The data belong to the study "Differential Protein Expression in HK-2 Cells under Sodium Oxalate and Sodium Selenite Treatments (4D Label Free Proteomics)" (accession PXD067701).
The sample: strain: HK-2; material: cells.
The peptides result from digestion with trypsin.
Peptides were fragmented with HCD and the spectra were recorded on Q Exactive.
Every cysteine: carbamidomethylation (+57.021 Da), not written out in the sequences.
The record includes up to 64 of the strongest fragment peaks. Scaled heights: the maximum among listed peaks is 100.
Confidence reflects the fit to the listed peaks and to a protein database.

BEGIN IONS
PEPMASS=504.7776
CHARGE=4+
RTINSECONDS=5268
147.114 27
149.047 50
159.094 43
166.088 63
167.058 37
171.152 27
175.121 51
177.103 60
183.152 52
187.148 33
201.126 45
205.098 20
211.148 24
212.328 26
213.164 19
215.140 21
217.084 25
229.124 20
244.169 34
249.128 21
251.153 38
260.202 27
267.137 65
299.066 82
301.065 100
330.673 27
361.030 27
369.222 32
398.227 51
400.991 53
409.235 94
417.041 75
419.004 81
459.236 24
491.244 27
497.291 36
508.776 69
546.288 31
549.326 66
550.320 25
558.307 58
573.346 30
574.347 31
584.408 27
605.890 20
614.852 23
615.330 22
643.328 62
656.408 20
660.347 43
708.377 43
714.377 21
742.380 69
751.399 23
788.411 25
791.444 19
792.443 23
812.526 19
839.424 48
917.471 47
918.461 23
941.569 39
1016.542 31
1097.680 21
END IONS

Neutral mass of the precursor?
Take the m/z, subtract 1.00728, multiply what remains by 4, and you get 2015.081 Da.

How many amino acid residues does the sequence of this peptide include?
Residues: 18.

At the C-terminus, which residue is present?
That is arginine (R).

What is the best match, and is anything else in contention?
GAPISAYQIVVEELHPHR (99%)

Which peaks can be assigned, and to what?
{"409.235": "y3", "508.776": "y8(2+)", "558.307": "y9(2+)", "175.121": "y1", "917.471": "y7", "660.347": "b7", "1016.542": "y8", "546.288": "y4", "788.411": "y6", "459.236": "y7(2+)", "614.852": "y10(2+)", "751.399": "y12-H2O(2+)"}

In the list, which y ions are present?
y1, y3, y4, y6, y7, y8, y9 and y10.

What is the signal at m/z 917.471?
The m/z 917.471 peak is y7, meaning the last 7 residues (EELHPHR), charge 1+.